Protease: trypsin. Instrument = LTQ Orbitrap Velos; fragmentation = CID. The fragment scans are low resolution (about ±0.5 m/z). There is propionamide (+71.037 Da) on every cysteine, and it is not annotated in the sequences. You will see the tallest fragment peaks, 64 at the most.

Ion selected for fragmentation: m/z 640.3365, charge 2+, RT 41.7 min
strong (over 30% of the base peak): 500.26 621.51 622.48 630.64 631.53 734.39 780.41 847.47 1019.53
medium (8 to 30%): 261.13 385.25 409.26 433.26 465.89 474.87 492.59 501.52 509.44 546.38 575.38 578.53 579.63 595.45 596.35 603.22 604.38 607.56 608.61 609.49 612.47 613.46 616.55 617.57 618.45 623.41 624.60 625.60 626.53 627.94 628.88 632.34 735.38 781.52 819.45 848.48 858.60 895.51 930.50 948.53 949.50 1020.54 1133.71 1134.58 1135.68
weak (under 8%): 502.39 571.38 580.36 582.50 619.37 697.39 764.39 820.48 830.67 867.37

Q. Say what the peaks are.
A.
261.13 y2
385.25 b3
433.26 y4
474.87 b8++
500.26 b4
546.38 y5
571.38 b5
631.53 precursor-H2O++
734.39 b6
735.38 b6 isotope
780.41 y7
781.52 y7 isotope
819.45 a7
847.47 b7
848.48 b7 isotope
895.51 y8
930.50 b8-H2O
948.53 b8
949.50 b8 isotope
1019.53 b9
1020.54 b9 isotope
1133.71 b10

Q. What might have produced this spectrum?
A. RLDDAYITANK, probability 99%

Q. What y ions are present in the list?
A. y2, y4, y5, y7 and y8.